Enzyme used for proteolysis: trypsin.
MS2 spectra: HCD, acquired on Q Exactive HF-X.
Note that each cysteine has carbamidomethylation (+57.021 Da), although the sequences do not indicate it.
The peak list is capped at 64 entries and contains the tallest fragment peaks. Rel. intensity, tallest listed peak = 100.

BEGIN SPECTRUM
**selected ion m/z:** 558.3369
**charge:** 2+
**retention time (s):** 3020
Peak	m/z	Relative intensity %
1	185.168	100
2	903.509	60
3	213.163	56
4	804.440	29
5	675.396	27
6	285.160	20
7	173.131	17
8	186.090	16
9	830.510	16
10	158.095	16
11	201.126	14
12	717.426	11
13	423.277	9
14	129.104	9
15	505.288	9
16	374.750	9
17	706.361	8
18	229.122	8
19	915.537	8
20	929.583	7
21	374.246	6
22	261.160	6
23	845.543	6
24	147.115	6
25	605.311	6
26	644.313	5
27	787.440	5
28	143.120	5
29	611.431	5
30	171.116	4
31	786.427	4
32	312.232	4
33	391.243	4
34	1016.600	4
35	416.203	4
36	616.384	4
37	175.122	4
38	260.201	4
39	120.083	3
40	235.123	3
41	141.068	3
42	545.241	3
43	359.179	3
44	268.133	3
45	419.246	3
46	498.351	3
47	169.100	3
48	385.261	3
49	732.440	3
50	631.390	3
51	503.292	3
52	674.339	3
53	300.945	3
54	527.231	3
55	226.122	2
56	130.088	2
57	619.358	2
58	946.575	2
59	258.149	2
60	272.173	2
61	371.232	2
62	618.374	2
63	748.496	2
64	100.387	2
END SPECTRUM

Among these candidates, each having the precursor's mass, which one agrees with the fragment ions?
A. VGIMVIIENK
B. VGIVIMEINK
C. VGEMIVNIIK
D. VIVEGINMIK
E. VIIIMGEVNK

D

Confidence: 0.99
Fragment matches: 129.104 is y1-H2O, 130.088 is y1-NH3, 143.120 is internal GI-CO, 147.115 is y1, 171.116 is internal GI, 185.168 is a2, 201.126 is internal VE-CO, 213.163 is b2, 229.122 is internal VE, 260.201 is y2, 312.232 is b3, 359.179 is internal INM, 391.243 is y3, 416.203 is internal GINM, 505.288 is y4, 618.374 is y5, 675.396 is y6, 786.427 is y7-H2O, 804.440 is y7, 903.509 is y8, 1016.600 is y9
Likely interfering peptide: NAVLTLELGGK (2+), giving 186.090 is b2, 261.160 is y3, 285.160 is b3, 374.246 is y4, 503.292 is y5, 717.426 is y7, 830.510 is y8, 929.583 is y9